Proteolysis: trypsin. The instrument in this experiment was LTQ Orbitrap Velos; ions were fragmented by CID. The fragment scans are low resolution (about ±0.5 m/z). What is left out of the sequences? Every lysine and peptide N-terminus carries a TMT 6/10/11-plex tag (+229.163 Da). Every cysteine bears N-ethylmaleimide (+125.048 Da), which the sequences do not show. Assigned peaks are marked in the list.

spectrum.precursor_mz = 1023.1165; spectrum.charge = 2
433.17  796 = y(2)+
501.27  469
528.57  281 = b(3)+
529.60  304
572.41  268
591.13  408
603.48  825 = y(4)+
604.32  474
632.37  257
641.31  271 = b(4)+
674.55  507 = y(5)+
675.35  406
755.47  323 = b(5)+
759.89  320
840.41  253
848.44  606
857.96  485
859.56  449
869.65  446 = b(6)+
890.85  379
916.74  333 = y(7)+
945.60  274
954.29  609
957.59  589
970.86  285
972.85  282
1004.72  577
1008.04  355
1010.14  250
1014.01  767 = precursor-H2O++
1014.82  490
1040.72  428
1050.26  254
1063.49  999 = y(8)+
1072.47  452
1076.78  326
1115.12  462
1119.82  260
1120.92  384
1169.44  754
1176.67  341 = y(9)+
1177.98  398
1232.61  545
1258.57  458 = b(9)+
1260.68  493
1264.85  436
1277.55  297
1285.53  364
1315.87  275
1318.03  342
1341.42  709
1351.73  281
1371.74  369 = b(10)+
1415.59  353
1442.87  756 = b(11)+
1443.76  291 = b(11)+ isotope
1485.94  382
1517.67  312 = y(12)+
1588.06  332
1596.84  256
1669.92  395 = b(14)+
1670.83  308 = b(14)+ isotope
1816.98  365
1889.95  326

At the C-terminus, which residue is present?
K (lysine).

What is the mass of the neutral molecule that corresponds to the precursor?
2044.218 Da, which is the difference m/z − 1.00728 multiplied by 2.

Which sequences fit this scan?
ANLINNIFELAGLGK
Est. probability: 0.99

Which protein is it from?
Leucyl-cystinyl aminopeptidase (Lnpep, Q8C129), residues 729 to 743.

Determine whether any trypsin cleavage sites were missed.
No missed sites.

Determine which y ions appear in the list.
y2, y4, y5, y7, y8, y9 and y12.

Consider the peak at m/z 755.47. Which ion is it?
That's b(5)+ at m/z 755.47, in other words the first 5 residues (ANLIN), charge 1+.